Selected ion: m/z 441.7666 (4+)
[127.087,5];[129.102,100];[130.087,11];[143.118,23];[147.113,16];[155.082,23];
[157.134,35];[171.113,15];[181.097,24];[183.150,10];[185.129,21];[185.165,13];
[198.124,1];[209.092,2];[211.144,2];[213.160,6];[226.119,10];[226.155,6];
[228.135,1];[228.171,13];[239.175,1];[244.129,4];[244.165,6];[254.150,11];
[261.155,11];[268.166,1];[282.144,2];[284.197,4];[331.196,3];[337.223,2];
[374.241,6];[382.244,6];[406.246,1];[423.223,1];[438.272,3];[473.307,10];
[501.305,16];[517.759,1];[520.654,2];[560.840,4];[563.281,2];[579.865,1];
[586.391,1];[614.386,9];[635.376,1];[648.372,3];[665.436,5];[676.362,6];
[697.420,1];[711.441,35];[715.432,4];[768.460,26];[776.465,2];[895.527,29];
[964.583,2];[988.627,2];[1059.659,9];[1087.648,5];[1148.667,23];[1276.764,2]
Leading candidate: VAIVKPGVPM(cam)EIVLNK
Confidence: about even, 40%
Alternatives: VAIVK(cam)PGVPMEIVLNK (less likely, 5%); (cam)-VAIVKPGVPMEIVLNK (less likely, 5%)
Localization is not certain.
Precursor neutral mass: 1763.037 Da
Fragment matches for the first candidate:
- y1-H2O, 129.102
- a2, 143.118
- y1, 147.113
- b2, 171.113
- y1-NH3, 130.087
- y2, 261.155
- y4, 473.307
- y3, 374.241
- b7, 665.436
- b3, 284.197
- y2-NH3, 244.129
- y6, 715.432
- y6-H2O, 697.420
- y5, 586.391

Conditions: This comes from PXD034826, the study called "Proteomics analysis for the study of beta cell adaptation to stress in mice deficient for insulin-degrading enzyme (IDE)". Sample species: Mus musculus. Sample conditions: strain: NOD; material: pancreatic islets. Digest: trypsin. Data acquired on timsTOF. Where isotope peaks gave a fragment's charge, it was converted to its singly charged m/z.